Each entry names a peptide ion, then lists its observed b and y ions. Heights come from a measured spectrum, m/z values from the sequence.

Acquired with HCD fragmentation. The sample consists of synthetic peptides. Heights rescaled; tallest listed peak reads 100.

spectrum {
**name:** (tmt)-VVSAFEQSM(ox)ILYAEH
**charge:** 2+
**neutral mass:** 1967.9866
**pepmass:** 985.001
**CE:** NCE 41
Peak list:
[156.077,100] [y(1)] [285.119,13] [y(2)] [329.239,41] [b(1)] [356.156,14] [y(3)] [428.307,30] [b(2)] [515.339,28] [b(3)]
[519.220,9] [y(4)] [586.376,61] [b(4)] [632.304,3] [y(5)] [733.445,57] [b(5)] [862.487,52] [b(6)] [990.546,19] [b(7)]
[1077.578,14] [b(8)] [1224.613,3] [b(9)]
}

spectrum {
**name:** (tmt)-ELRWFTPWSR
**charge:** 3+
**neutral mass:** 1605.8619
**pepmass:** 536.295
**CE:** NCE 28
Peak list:
[175.119,67] [y(1)] [314.703,100] [b(3)++] [359.213,100] [b(1)] [531.800,67] [b(6)++] [545.283,100] [y(4)] [624.835,100] [y(9)++]
[673.366,33] [b(8)++] [716.882,33] [b(9)++]
}

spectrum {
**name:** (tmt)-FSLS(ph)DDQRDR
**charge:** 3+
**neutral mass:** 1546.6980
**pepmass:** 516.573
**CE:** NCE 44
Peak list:
[175.119,87] [y(1)] [223.627,4] [y(3)++] [287.656,100] [y(4)++] [290.146,31] [y(2)] [345.170,25] [y(5)++] [377.239,32] [b(1)]
[402.683,2] [y(6)++] [464.271,38] [b(2)] [577.355,5] [b(3)]
}

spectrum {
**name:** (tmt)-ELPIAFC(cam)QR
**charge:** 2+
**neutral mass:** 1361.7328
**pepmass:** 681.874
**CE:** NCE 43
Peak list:
[175.119,93] [y(1)] [303.178,10] [y(2)] [359.213,100] [b(1)] [463.208,5] [y(3)] [472.297,42] [b(2)] [569.350,10] [b(3)]
[610.277,4] [y(4)] [681.314,4] [y(5)] [682.434,21] [b(4)] [753.471,20] [b(5)] [794.398,4] [y(6)] [891.451,20] [y(7)]
[900.539,3] [b(6)] [1004.535,11] [y(8)]
}